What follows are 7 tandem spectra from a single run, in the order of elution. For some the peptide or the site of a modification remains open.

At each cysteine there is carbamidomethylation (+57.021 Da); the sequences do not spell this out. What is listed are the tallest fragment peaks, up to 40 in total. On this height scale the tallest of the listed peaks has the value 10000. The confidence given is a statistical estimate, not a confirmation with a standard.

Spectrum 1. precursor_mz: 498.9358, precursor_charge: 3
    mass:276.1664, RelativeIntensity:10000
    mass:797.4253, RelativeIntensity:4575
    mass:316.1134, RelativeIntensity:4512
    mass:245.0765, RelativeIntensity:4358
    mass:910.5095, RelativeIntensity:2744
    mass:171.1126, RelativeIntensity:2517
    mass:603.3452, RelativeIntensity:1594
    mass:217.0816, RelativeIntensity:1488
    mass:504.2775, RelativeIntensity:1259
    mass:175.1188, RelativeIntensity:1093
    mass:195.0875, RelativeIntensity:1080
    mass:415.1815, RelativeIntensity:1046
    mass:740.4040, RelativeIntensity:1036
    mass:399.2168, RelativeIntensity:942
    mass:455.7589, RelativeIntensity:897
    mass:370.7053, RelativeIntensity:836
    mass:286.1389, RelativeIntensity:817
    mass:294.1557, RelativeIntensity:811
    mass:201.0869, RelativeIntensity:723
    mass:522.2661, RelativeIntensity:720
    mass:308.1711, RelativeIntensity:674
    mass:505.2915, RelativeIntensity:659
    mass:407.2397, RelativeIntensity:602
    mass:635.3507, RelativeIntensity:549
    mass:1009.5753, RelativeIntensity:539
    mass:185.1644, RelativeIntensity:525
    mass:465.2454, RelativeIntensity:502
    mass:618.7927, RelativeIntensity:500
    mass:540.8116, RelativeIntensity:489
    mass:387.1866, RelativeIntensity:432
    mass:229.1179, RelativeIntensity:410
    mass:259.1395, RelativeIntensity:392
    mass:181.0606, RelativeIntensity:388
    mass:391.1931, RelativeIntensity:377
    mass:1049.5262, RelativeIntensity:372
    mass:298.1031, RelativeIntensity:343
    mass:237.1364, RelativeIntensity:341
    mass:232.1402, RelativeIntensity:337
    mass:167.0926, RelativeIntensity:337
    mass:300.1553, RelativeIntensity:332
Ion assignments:
  175.1188 y1
  276.1664 y2
  391.1931 y3
  504.2775 y4
  603.3452 y5
  740.4040 y6
  370.7053 y6(2+)
  797.4253 y7
  399.2168 y7(2+)
  910.5095 y8
  455.7589 y8(2+)
  1009.5753 y9
  505.2915 y9(2+)
  540.8116 y10(2+)
  171.1126 b2
  286.1389 b3
  415.1815 b4
  259.1395 y2-17
  387.1866 a4
  167.0926 internal GH-28
  195.0875 internal GH
  201.0869 internal EA
  217.0816 internal DT
  229.1179 internal LD
  237.1364 internal HV
  245.0765 internal DE
  294.1557 internal GHV
  298.1031 internal DEA-18
  300.1553 internal EAV
  308.1711 internal IGH
  316.1134 internal DEA
  407.2397 internal VIGH
  465.2454 internal HVLD
Suggested sequence: GLDEAVIGHVLDTR (high, 99%)
Measured neutral mass: 1493.786 Da

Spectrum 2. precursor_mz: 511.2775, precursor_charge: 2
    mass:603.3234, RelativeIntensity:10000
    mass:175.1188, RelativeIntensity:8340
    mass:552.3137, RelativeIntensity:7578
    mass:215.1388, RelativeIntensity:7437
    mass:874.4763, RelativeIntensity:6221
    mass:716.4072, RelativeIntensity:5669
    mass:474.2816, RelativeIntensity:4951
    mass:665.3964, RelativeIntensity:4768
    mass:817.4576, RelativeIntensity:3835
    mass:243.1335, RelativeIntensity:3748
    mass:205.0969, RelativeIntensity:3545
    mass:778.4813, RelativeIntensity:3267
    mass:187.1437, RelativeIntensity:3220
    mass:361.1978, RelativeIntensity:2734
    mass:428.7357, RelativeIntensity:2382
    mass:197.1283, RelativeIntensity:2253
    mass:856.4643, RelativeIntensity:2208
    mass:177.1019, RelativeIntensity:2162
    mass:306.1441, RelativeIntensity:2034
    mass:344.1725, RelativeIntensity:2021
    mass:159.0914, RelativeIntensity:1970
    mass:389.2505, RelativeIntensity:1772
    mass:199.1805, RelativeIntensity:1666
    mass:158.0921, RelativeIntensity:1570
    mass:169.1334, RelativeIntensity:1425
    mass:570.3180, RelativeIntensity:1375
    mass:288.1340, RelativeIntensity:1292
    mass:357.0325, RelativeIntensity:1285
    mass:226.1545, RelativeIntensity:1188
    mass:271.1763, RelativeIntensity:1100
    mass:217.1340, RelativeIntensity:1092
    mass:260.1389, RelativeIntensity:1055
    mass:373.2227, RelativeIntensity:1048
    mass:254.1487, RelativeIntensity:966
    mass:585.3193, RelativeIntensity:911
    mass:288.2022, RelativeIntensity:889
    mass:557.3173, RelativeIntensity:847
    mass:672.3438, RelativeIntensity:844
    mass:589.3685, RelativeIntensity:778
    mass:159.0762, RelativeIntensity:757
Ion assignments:
  175.1188 y1
  361.1978 y2
  474.2816 y3
  603.3234 y4
  716.4072 y5
  817.4576 y6
  874.4763 y7
  205.0969 b2
  306.1441 b3
  158.0921 y1-17
  344.1725 y2-17
  585.3193 y4-18
  856.4643 y7-18
  428.7357 y7-18(2+)
  288.1340 b3-18
  177.1019 a2
  159.0762 internal GT
  187.1437 internal TL-28
  197.1283 internal TL-18
  215.1388 internal TL
  159.0914 immonium W
Suggested sequence: FGTLEIWR (high, 99%)
Measured neutral mass: 1020.540 Da
Further peaks fit a co-eluting peptide: ELLIYTLR [z=2] - b2 243.1335, y2 288.2022, y3 389.2505, y4 552.3137, y5 665.3964, y6 778.4813

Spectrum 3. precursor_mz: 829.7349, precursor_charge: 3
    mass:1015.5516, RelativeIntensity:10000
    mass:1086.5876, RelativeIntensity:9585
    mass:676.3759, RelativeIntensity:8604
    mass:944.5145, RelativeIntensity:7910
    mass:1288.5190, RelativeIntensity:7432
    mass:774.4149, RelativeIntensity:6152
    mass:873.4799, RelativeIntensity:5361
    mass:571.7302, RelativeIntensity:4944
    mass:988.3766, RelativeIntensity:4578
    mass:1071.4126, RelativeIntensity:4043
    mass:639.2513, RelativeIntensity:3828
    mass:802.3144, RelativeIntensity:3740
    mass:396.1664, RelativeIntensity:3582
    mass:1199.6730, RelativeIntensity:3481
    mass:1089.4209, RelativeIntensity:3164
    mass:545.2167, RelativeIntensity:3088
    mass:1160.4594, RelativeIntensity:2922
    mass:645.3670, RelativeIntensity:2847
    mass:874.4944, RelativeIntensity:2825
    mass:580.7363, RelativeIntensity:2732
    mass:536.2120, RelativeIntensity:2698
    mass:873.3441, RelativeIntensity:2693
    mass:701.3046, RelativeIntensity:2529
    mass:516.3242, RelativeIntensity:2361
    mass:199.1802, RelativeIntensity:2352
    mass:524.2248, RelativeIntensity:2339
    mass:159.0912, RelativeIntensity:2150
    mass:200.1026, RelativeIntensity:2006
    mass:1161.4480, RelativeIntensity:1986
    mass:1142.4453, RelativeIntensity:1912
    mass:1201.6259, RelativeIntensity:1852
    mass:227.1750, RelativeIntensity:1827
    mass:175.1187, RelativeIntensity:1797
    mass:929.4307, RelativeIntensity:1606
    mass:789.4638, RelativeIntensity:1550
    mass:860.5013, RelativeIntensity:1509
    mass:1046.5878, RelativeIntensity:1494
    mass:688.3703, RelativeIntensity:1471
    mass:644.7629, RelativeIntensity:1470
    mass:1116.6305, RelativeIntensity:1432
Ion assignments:
  516.3242 y4
  645.3670 y5
  774.4149 y6
  873.4799 y7
  944.5145 y8
  1015.5516 y9
  1086.5876 y10
  1199.6730 y11
  396.1664 b3
  524.2248 b4
  639.2513 b5
  802.3144 b6
  873.3441 b7
  988.3766 b8
  1089.4209 b9
  545.2167 b9(2+)
  1160.4594 b10
  580.7363 b10(2+)
  1288.5190 b11
  644.7629 b11(2+)
  701.3046 b12(2+)
  1071.4126 b9-18
  536.2120 b9-18(2+)
  1142.4453 b10-18
  571.7302 b10-18(2+)
  200.1026 internal AQ
Suggested sequence: (pyro)-QFHQDYADTAQLAAAVEENRVK (high, 99%)
Measured neutral mass: 2486.183 Da

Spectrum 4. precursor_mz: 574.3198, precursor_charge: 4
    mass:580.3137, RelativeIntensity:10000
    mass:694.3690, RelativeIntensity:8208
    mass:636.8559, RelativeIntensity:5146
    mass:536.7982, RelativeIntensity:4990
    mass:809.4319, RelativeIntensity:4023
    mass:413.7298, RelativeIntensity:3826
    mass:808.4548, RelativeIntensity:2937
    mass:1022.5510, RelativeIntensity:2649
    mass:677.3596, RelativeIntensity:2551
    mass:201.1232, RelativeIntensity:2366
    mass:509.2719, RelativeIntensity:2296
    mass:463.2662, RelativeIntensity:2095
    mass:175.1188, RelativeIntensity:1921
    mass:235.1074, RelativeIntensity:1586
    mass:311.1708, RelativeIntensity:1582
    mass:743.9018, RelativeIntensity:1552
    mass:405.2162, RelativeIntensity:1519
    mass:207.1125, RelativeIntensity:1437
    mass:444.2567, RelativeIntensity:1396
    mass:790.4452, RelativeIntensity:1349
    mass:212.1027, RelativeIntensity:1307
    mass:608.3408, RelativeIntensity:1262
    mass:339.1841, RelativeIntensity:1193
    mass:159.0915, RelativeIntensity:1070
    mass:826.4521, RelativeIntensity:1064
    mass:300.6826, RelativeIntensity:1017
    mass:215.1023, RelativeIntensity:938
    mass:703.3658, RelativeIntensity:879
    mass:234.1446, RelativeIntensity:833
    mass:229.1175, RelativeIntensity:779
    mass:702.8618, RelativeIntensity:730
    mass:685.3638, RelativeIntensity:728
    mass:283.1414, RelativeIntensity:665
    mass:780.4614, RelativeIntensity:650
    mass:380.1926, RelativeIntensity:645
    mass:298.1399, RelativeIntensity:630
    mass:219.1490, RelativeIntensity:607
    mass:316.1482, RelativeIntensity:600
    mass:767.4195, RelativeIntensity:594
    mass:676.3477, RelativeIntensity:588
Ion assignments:
  175.1188 y1
  444.2567 y4
  300.6826 y5(2+)
  826.4521 y7
  413.7298 y7(2+)
  463.2662 y8(2+)
  536.7982 y9(2+)
  580.3137 y10(2+)
  636.8559 y11(2+)
  694.3690 y12(2+)
  743.9018 y13(2+)
  509.2719 b5
  608.3408 b6
  808.4548 b8
  1022.5510 b10
  809.4319 y7-17
  405.2162 y7-17(2+)
  685.3638 y12-18(2+)
  677.3596 b7-18
  790.4452 b8-18
  780.4614 a8
  201.1232 internal SL
  207.1125 internal SF-28
  212.1027 internal PN
  215.1023 internal VD
  229.1175 internal DL
  235.1074 internal SF
  298.1399 internal DLS-18
  311.1708 internal PNV
  316.1482 internal DLS
Suggested sequence: VPTPNVSLVDLSFVPERPATR (high, 98%)
Measured neutral mass: 2293.250 Da

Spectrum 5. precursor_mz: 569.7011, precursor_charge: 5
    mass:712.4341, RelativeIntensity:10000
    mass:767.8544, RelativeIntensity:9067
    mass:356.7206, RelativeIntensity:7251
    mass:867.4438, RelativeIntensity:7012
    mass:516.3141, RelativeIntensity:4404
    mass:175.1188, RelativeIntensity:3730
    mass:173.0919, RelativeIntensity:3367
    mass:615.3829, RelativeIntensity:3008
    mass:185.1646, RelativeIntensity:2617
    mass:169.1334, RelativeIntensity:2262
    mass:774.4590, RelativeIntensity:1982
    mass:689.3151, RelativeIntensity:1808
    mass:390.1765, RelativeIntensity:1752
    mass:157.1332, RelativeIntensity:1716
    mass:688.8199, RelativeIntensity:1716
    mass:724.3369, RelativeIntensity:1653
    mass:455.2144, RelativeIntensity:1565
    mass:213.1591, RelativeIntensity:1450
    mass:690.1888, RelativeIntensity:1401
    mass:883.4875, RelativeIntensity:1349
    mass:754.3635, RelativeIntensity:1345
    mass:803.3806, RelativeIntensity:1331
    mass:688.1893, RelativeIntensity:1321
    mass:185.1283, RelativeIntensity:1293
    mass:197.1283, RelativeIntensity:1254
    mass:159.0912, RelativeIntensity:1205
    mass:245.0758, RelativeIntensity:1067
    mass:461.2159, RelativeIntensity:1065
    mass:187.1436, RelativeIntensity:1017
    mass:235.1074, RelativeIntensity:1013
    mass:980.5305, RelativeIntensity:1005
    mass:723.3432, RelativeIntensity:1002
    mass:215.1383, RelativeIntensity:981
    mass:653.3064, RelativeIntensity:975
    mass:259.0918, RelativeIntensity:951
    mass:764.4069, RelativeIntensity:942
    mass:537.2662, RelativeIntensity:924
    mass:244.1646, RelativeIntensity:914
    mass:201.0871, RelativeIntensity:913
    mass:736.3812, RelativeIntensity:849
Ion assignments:
  175.1188 y1
  764.4069 y6
  867.4438 y16(2+)
  213.1591 b2
  883.4875 b9
  185.1646 a2
Suggested sequence: LVVKADDAAIDEALGNLAETAQDFKAR (low, 60%)
Measured neutral mass: 2843.469 Da

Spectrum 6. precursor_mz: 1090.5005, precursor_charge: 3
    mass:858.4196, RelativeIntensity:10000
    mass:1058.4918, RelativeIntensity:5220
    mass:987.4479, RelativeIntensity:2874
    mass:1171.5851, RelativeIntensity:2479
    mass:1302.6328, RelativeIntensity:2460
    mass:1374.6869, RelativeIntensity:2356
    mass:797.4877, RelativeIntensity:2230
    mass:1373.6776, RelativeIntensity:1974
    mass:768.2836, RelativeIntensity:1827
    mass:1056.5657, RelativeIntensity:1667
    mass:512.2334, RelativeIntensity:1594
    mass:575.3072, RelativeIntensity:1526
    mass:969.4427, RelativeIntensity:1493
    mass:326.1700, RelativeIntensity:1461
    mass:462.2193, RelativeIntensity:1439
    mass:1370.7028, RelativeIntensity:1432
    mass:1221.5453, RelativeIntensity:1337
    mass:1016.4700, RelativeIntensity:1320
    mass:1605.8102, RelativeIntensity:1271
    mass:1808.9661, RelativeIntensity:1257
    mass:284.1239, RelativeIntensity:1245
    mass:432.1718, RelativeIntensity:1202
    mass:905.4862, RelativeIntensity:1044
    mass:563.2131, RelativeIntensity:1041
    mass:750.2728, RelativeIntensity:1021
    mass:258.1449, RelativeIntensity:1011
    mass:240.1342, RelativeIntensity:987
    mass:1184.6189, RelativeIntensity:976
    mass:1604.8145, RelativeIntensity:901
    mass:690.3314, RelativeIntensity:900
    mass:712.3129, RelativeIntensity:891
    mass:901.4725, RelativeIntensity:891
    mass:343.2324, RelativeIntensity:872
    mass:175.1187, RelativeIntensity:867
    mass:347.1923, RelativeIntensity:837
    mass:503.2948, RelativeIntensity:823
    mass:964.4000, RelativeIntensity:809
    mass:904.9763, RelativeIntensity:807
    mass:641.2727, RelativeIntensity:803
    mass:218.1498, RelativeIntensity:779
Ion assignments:
  218.1498 y2
  347.1923 y3
  462.2193 y4
  575.3072 y5
  690.3314 y6
  858.4196 y8
  987.4479 y9
  1058.4918 y10
  1171.5851 y11
  1302.6328 y12
  1373.6776 y13
  768.2836 b7
  964.4000 b9
  1221.5453 b12
  969.4427 y9-18
  1016.4700 y19-17(2+)
  750.2728 b7-18
  284.1239 internal PAD
  432.1718 internal TTND
  512.2334 internal PADLD
  641.2727 internal PADLDE
  1374.6869 y13 isotope
Suggested sequence: FATSDDMPVSAVMTTNDLAMLAEPADLDEAK (fairly high, 90%)
Measured neutral mass: 3268.480 Da
Further peaks fit a co-eluting peptide: VTGLPLDLWQGSDPVLLAER [z=2] - y1 175.1187, b3 258.1449, y7 797.4877, y10 1056.5657, y11 1184.6189, y12 1370.7028

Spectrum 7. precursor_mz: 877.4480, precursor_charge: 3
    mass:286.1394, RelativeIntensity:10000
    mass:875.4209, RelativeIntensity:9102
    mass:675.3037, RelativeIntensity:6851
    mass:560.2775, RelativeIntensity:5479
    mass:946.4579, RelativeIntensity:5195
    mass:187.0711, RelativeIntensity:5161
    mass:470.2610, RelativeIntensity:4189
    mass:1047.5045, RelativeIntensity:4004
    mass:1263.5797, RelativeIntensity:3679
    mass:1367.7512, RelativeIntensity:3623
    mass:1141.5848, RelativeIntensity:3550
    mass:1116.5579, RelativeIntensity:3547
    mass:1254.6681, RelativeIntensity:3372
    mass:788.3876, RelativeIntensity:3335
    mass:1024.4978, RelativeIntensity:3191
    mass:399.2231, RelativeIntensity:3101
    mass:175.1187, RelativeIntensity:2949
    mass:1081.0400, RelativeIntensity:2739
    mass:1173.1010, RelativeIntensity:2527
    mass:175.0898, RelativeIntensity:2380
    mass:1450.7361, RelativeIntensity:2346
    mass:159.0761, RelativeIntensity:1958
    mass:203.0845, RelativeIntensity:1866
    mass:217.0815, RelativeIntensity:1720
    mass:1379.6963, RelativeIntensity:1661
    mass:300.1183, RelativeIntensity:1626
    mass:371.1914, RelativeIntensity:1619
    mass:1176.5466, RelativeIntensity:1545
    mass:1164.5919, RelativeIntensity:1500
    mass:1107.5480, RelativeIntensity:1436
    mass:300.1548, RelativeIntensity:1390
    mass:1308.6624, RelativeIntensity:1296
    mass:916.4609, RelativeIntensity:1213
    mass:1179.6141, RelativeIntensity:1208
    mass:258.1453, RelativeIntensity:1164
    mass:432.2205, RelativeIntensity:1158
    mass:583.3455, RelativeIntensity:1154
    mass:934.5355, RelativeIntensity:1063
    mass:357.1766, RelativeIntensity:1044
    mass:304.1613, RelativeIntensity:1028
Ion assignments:
  175.1187 y1
  304.1613 y2
  432.2205 y3
  560.2775 y4
  675.3037 y5
  788.3876 y6
  875.4209 y7
  946.4579 y8
  1047.5045 y9
  1176.5466 y10
  1263.5797 y11
  916.4609 y16(2+)
  1024.4978 y18(2+)
  1081.0400 y19(2+)
  1116.5579 y20(2+)
  1173.1010 y21(2+)
  187.0711 b2
  286.1394 b3
  399.2231 b4
  470.2610 b5
  583.3455 b6
  1141.5848 b11
  1254.6681 b12
  1367.7512 b13
  1107.5480 y20-18(2+)
  1164.5919 y21-17(2+)
  159.0761 a2
  258.1453 a3
  217.0815 internal SE
  357.1766 internal LDQ
Suggested sequence: DAVLALSEARDLLSETASLDQQER (low, 50%); alternatively DAVLALSEARDLLSETASIDQQER (low, 50%)
Measured neutral mass: 2629.322 Da
Further peaks fit a co-eluting peptide: AMTDFASASAEVAAENMAAFAEVAKK [z=3] - b2 203.0845, y9 934.5355, y11 1179.6141, y12 1308.6624, y13 1379.6963, y14 1450.7361

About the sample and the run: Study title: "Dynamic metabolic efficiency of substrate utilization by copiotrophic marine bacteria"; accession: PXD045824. The study's record names Alteromonas macleodii and Ruegeria pomeroyi DSS-3. Two copiotrophic marine bacteria, Ruegeria pomeroyi DSS-3 and Alteromonas macleodii MIT1002, were grown in batch culture on glucose, acetate, or both at equal carbon equivalents. Growth, uptake, respiration and gene and protein expression were followed through the growth cycle to understand determinants of bacterial growth and carbon use efficiency. Proteomes of biological triplicates were measured by label-free LC-MS/MS. Conditions of this sample: strain: DSS-3; material: cells; medium: glucose + acetate. Enzyme: trypsin. Instrument used: Orbitrap Fusion.